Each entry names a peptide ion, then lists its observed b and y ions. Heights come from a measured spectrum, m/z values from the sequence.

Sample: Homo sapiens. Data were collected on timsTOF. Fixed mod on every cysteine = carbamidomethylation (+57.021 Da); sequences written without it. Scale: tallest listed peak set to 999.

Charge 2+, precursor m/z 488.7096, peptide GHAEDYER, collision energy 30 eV
mz 266.125 intens 474 [b(3)], mz 395.167 intens 212 [b(4)], mz 467.225 intens 643 [y(3)], mz 510.194 intens 474 [b(5)], mz 582.252 intens 601 [y(4)], mz 673.258 intens 525 [b(6)], mz 711.294 intens 999 [y(5)], mz 782.332 intens 686 [y(6)], mz 802.300 intens 296 [b(7)]

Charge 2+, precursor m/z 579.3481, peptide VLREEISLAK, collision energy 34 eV
mz 331.234 intens 625 [y(3)], mz 418.266 intens 747 [y(4)], mz 531.350 intens 660 [y(5)], mz 627.346 intens 739 [b(5)], mz 660.393 intens 756 [y(6)], mz 740.430 intens 487 [b(6)], mz 789.435 intens 591 [y(7)], mz 827.462 intens 999 [b(7)], mz 940.546 intens 591 [b(8)], mz 1011.583 intens 443 [b(9)]

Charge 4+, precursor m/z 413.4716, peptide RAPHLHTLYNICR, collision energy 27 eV
mz 407.228 intens 673 [b(7)++], mz 448.234 intens 361 [y(3)], mz 462.257 intens 999 [b(4)], mz 463.770 intens 234 [b(8)++], mz 562.277 intens 177 [y(4)], mz 575.341 intens 468 [b(5)], mz 712.400 intens 418 [b(6)], mz 725.340 intens 666 [y(5)], mz 939.472 intens 290 [y(7)]

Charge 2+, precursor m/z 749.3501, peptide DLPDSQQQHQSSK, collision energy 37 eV
mz 229.118 intens 491 [b(2)], mz 234.145 intens 674 [y(2)], mz 321.177 intens 999 [y(3)], mz 449.235 intens 904 [y(4)], mz 528.230 intens 373 [b(5)], mz 586.294 intens 452 [y(5)], mz 714.353 intens 547 [y(6)], mz 842.411 intens 412 [y(7)], mz 912.406 intens 706 [b(8)], mz 970.470 intens 523 [y(8)]
mz 1049.465 intens 151 [b(9)], mz 1057.502 intens 468 [y(9)], mz 1172.529 intens 745 [y(10)], mz 1269.582 intens 214 [y(11)]

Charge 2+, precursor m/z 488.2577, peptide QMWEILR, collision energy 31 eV
mz 288.203 intens 416 [y(2)], mz 401.287 intens 666 [y(3)], mz 446.186 intens 176 [b(3)], mz 530.330 intens 749 [y(4)], mz 575.228 intens 127 [b(4)], mz 716.409 intens 999 [y(5)], mz 847.449 intens 309 [y(6)]

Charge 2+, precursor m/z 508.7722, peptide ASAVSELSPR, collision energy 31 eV
mz 272.172 intens 131 [y(2)], mz 329.182 intens 29 [b(4)], mz 359.204 intens 176 [y(3)], mz 416.214 intens 147 [b(5)], mz 472.288 intens 270 [y(4)], mz 601.330 intens 116 [y(5)], mz 688.362 intens 999 [y(6)], mz 787.431 intens 123 [y(7)], mz 858.468 intens 286 [y(8)], mz 945.500 intens 43 [y(9)]

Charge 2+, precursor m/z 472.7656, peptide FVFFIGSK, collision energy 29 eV
mz 247.144 intens 287 [b(2)], mz 291.166 intens 337 [y(3)], mz 404.250 intens 999 [y(4)], mz 551.319 intens 253 [y(5)], mz 698.387 intens 611 [y(6)], mz 797.456 intens 42 [y(7)], mz 798.419 intens 38 [b(7)]

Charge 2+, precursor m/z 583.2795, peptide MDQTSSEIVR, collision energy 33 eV
mz 274.187 intens 275 [y(2)], mz 375.133 intens 284 [b(3)], mz 387.271 intens 280 [y(3)], mz 516.314 intens 510 [y(4)], mz 603.346 intens 411 [y(5)], mz 690.378 intens 567 [y(6)], mz 779.288 intens 164 [b(7)], mz 791.426 intens 999 [y(7)], mz 919.484 intens 214 [y(8)], mz 1034.511 intens 263 [y(9)]

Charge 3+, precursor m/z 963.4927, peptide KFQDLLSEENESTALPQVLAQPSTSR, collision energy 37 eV
mz 519.256 intens 210 [b(4)], mz 547.283 intens 299 [y(5)], mz 592.325 intens 999 [y(11)++], mz 632.340 intens 198 [b(5)], mz 667.317 intens 201 [b(11)++], mz 675.342 intens 472 [y(6)], mz 745.424 intens 332 [b(6)], mz 746.379 intens 262 [y(7)], mz 761.357 intens 594 [b(13)++], mz 796.876 intens 204 [b(14)++]
mz 853.418 intens 137 [b(15)++], mz 859.463 intens 216 [y(8)], mz 901.944 intens 216 [b(16)++], mz 958.532 intens 64 [y(9)], mz 961.499 intens 241 [b(8)], mz 964.490 intens 82 [y(18)++], mz 965.973 intens 155 [b(17)++], mz 1072.050 intens 186 [b(19)++], mz 1072.527 intens 177 [y(20)++], mz 1086.590 intens 27 [y(10)]
mz 1090.542 intens 253 [b(9)], mz 1107.568 intens 186 [b(20)++], mz 1171.597 intens 171 [b(21)++], mz 1183.643 intens 329 [y(11)], mz 1296.727 intens 134 [y(12)], mz 1521.707 intens 91 [b(13)]

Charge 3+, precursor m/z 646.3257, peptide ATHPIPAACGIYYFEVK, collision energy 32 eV
mz 309.174 intens 414 [b(6)++], mz 310.151 intens 211 [b(3)], mz 375.224 intens 257 [y(3)], mz 380.211 intens 446 [b(8)++], mz 407.204 intens 207 [b(4)], mz 460.226 intens 230 [b(9)++], mz 481.255 intens 428 [y(7)++], mz 520.288 intens 315 [b(5)], mz 522.292 intens 329 [y(4)], mz 589.781 intens 450 [y(9)++]
mz 685.356 intens 463 [y(5)], mz 688.378 intens 378 [b(7)], mz 709.345 intens 356 [y(12)++], mz 759.415 intens 724 [b(8)], mz 814.413 intens 162 [y(14)++], mz 846.398 intens 103 [b(15)++], mz 848.419 intens 999 [y(6)], mz 919.445 intens 207 [b(9)], mz 961.503 intens 400 [y(7)], mz 976.467 intens 490 [b(10)]
mz 1018.524 intens 243 [y(8)], mz 1089.551 intens 315 [b(11)], mz 1178.555 intens 320 [y(9)]

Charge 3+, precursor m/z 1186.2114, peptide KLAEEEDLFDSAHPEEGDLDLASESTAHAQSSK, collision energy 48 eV
mz 442.266 intens 559 [b(4)], mz 520.273 intens 645 [y(5)], mz 657.331 intens 319 [y(6)], mz 700.351 intens 397 [b(6)], mz 743.346 intens 999 [b(13)++], mz 830.395 intens 482 [y(16)++], mz 916.448 intens 439 [y(9)], mz 920.915 intens 298 [b(16)++], mz 949.426 intens 404 [b(17)++], mz 1036.474 intens 694 [y(20)++]
mz 1184.038 intens 361 [y(23)++], mz 1190.558 intens 177 [b(10)], mz 1203.560 intens 390 [y(12)], mz 1277.590 intens 354 [b(11)], mz 1321.093 intens 347 [b(24)++], mz 1371.628 intens 262 [y(26)++], mz 1658.224 intens 177 [y(31)++]

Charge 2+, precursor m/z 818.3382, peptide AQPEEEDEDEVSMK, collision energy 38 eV
mz 278.153 intens 999 [y(2)], mz 365.185 intens 987 [y(3)], mz 426.198 intens 547 [b(4)], mz 684.284 intens 619 [b(6)], mz 708.323 intens 511 [y(6)], mz 837.366 intens 690 [y(7)], mz 952.393 intens 274 [y(8)], mz 1081.435 intens 797 [y(9)], mz 1339.521 intens 369 [y(11)], mz 1436.573 intens 606 [y(12)]

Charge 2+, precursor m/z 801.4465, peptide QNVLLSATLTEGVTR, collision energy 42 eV
mz 243.109 intens 909 [b(2)], mz 342.177 intens 279 [b(3)], mz 455.261 intens 720 [b(4)], mz 876.479 intens 999 [y(8)], mz 1034.548 intens 516 [y(10)], mz 1147.632 intens 442 [y(11)], mz 1260.716 intens 188 [y(12)], mz 1359.784 intens 246 [y(13)]